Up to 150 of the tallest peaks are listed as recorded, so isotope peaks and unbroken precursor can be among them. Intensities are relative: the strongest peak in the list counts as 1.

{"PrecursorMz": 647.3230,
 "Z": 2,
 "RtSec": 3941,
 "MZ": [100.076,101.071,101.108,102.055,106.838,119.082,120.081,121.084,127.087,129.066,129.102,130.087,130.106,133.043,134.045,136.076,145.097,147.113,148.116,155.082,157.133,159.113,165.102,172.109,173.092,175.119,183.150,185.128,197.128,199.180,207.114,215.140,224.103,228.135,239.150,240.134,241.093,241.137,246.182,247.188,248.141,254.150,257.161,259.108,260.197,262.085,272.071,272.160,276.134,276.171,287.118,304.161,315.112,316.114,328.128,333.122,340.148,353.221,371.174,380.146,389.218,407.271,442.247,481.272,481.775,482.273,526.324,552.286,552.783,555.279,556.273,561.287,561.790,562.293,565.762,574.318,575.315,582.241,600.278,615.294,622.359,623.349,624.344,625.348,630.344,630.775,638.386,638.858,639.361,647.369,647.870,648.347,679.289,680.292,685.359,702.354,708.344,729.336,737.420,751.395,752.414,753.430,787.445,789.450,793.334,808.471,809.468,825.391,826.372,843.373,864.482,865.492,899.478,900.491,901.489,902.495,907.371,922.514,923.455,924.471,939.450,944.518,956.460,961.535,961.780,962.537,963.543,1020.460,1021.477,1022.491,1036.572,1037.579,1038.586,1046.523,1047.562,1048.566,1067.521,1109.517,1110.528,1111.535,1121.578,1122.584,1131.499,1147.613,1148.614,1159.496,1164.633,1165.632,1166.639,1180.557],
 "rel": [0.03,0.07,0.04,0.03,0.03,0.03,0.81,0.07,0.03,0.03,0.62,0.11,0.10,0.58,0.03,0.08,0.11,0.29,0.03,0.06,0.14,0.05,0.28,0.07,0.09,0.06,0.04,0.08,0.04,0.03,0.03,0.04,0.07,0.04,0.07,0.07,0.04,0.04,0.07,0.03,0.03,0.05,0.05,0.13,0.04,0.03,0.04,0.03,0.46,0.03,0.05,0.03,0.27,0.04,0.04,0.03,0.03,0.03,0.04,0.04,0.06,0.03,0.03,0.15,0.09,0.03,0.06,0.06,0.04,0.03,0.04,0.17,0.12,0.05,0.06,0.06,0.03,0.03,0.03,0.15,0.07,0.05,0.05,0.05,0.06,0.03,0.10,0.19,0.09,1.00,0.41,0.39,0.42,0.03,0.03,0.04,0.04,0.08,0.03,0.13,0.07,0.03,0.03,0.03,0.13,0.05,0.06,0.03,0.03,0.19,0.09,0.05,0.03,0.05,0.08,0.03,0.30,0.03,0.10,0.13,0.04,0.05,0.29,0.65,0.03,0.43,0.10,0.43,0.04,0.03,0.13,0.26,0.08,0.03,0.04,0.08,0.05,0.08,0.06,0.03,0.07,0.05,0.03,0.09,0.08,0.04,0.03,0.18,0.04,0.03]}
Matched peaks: {"147.113": "y1", "260.197": "y2", "622.359": "y5", "751.395": "y6", "864.482": "y7", "961.535": "y8", "481.272": "y8++", "561.287": "y9++", "173.092": "b2", "333.122": "b3", "129.102": "y1-H2O", "130.087": "y1-NH3", "944.518": "y8-NH3", "552.286": "y9-H2O++", "155.082": "b2-H2O", "315.112": "b3-H2O", "145.097": "a2", "371.174": "int C(cam)PI", "555.279": "int PIENT", "101.108": "Imm-K", "102.055": "Imm-E", "120.081": "Imm-F", "133.043": "Imm-C(cam)", "121.084": "Imm-F isotope", "130.106": "y1-H2O isotope", "134.045": "Imm-C(cam) isotope", "148.116": "y1 isotope", "316.114": "b3-H2O isotope", "481.775": "y8++ isotope", "482.273": "y8++ 2nd isotope", "552.783": "y9-H2O++ isotope", "561.790": "y9++ isotope", "562.293": "y9++ 2nd isotope", "865.492": "y7 isotope", "962.537": "y8 isotope", "963.543": "y8 2nd isotope"}
Likeliest peptide: ATC(cam)PIENTFLK
How sure: probable, 90%
Mods: carbamidomethylation on C3 | Molecular formula: C57H92N14O18S | Calculated mass: 1292.6435 Da | Mass error: -9.3 ppm | Intensity explained: 36% | Cleavages seen: 7 of 10 | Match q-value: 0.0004 | Observed mass: 1292.631 Da | Residues the ladder does not order: A1-T2, N7-F9
Another precursor seems to contribute: FQLNNPMM(ox)ER, 2+, precursor 648.30. Ions: y1 175.119, b2 276.134, y2 304.161, b3 389.218, y4 582.241, y5 679.289, y6 793.334, y7 907.371, y8 1020.460

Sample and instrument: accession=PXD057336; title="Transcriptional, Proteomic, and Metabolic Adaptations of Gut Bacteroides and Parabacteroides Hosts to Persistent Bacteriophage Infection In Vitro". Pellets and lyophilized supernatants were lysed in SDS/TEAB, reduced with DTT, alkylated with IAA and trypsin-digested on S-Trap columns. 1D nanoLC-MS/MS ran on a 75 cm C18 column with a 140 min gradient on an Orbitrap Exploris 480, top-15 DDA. Digestion protease: trypsin. Peptides were fragmented with HCD and the spectra were recorded on Orbitrap Exploris 480.